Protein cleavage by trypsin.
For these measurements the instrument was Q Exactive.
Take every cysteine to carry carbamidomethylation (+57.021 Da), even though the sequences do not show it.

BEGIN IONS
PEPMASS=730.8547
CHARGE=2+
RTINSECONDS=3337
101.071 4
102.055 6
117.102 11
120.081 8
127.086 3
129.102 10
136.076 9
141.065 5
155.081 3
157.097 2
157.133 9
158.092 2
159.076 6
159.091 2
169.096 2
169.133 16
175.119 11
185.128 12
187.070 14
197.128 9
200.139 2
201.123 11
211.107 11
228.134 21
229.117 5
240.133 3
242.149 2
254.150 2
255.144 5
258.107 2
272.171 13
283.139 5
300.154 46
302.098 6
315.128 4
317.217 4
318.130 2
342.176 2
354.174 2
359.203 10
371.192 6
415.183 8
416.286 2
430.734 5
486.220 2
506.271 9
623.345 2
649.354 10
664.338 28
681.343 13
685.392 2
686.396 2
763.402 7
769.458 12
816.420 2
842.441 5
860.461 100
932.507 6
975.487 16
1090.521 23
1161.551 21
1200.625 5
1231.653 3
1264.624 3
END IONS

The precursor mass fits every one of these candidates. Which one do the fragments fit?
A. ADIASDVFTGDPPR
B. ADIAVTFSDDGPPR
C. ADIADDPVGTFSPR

Chosen: C (ADIADDPVGTFSPR).

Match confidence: confident
Fragment ions: 860.461 -> y8; 300.154 -> b3; 664.338 -> y6; 1090.521 -> y10; 1161.551 -> y11; 975.487 -> y9; 169.133 -> internal PV-CO; 187.070 -> b2; 272.171 -> y2; 185.128 -> internal IA; 201.123 -> internal DI-CO; 175.119 -> y1; 129.102 -> internal VG-CO; 359.203 -> y3; 506.271 -> y4; 157.133 -> internal IA-CO; 197.128 -> internal PV; 120.081 -> imm F; 415.183 -> internal DIAD; 763.402 -> y7; 371.192 -> b4; 159.076 -> a2; 302.098 -> internal ADD; 430.734 -> y8^2; 255.144 -> y2-NH3; 229.117 -> internal DI; 157.097 -> internal VG; 254.150 -> internal PVG; 342.176 -> y3-NH3; 486.220 -> b5; 158.092 -> y1-NH3